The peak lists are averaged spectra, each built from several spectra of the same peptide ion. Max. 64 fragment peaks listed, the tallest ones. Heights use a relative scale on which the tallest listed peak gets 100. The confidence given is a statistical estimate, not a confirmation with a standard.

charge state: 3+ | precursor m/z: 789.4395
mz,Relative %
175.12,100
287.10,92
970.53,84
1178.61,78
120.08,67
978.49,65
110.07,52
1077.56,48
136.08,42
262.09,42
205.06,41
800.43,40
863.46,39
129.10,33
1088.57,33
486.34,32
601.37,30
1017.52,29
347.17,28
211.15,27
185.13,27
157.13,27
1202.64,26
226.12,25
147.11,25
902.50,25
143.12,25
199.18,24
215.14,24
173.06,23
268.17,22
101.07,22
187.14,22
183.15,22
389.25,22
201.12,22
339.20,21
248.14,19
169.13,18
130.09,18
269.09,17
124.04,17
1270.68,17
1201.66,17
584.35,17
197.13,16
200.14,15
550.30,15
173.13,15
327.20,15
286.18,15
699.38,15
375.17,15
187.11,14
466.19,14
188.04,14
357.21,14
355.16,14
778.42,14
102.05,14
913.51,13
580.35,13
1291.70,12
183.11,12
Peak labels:
m/z 584.35: y5
m/z 699.38: y6
m/z 800.43: y7
m/z 913.51: y8
m/z 970.53: y9
m/z 1270.68: y12
m/z 185.13: b2
m/z 286.18: b3
m/z 357.21: b4
m/z 268.17: b3-H2O
m/z 339.20: b4-H2O
m/z 580.35: b7-H2O
m/z 157.13: a2
m/z 101.07: imm(Q)
Leading candidate: LATAVAALAVSQSNVGITDRPQLA (0.90)
Mods: none
Matched intensity: 19%
Source protein: 1-phosphofructokinase (fruK, P0AEW9)
Species: Escherichia coli
Order not fixed by the main ion series: L1-A2, V5-Q12, S13-V15, R20-A24

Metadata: Organism of origin: Escherichia coli. The method of fragmentation was HCD.